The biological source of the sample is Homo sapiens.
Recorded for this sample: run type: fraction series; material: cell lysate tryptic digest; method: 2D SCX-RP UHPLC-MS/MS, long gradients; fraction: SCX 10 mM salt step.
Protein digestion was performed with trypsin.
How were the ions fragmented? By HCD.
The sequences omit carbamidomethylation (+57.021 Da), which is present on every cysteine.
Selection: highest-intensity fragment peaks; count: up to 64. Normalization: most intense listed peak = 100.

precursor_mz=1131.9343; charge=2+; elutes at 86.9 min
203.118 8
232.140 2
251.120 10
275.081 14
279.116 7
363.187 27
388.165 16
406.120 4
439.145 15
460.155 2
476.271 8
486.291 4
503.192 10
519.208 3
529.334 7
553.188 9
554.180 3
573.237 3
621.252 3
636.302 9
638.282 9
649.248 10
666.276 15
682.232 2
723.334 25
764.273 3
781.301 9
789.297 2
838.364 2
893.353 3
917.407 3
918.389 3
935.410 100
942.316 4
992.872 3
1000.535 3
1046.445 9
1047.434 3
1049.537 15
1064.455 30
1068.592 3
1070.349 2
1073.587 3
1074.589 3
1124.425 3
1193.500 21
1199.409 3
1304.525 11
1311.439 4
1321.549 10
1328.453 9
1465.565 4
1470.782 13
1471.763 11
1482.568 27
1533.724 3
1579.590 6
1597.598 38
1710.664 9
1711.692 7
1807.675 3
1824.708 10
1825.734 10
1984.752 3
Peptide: FMCNLDCQ(+0.98)EEPDSCISEK
Reliability: almost certain
Next best: -
Chemical formula: C90H139N23O37S4
Explained intensity: 77%
Bonds covered: 13 of 17
Organism: Homo sapiens
Residues the ladder does not order: F1-M2, C7-Q8, S16-K18
Fragment assignments: {"a_2": 251.120, "internal CN": 275.081, "b_2": 279.116, "y_3": 363.187, "internal CNL": 388.165, "internal MCN": 406.120, "b_3": 439.145, "y_4": 476.271, "internal CNLD": 503.192, "internal MCNL": 519.208, "b_4": 553.188, "internal PDSCI": 573.237, "y_5": 636.302, "b_5-NH3": 649.248, "b_5": 666.276, "y_6": 723.334, "b_6-NH3": 764.273, "b_6": 781.301, "y_7": 838.364, "y_8-H2O": 917.407, "y_8-NH3": 918.389, "y_8": 935.410, "y_16++": 992.872, "y_9-H2O": 1046.445, "y_9-NH3": 1047.434, "y_9": 1064.455, "y_10": 1193.500, "b_9": 1199.409, "y_11-H2O": 1304.525, "b_10-NH3": 1311.439, "b_10": 1328.453, "y_12": 1482.568, "y_13-H2O": 1579.590, "y_13": 1597.598, "y_14": 1710.664, "y_15": 1824.708, "y_16": 1984.752}